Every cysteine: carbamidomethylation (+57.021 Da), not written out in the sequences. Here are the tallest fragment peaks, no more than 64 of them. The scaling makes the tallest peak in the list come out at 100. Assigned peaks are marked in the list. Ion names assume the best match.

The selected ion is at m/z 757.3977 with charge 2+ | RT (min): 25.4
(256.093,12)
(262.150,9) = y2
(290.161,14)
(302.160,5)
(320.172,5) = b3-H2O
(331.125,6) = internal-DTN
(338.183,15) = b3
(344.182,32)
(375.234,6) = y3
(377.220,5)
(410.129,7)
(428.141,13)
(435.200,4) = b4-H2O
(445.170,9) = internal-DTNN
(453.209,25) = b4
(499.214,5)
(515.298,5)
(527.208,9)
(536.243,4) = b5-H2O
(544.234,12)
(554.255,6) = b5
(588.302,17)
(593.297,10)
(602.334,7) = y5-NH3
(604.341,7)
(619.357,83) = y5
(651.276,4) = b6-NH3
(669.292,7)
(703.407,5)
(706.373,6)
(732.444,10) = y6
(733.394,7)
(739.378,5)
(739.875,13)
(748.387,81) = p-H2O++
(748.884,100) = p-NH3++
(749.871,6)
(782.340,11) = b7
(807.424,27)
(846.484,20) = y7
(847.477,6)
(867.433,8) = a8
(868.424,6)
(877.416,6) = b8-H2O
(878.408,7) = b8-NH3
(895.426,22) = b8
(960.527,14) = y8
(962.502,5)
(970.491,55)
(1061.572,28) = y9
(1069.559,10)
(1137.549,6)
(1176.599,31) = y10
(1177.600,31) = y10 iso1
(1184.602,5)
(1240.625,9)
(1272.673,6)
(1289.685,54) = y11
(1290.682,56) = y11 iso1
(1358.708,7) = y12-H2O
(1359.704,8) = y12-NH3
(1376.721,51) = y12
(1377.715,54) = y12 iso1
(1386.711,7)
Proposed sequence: HSLDTNNIPFLSR [0.90]
Modified residues: none; Formula: C66H104N20O21; Precursor mass error: +8.2 ppm; Intensity explained: 70%; Bonds covered: 10 of 12; Observed mass: 1512.781 Da

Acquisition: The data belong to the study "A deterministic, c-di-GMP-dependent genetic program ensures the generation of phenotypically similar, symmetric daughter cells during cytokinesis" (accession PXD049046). Material from Myxococcus xanthus was analysed. Recorded for this sample: material: cells; treatment: biotin 100 µM and cephalexin 35 µg/ml; time: 4 h; medium: 1% CTT liquid medium; extract: streptavidin enrichment of biotinylated proteins, on-bead tryptic digest. The sample was digested using trypsin. Precursors were fragmented using HCD; instrument: Orbitrap Exploris 480.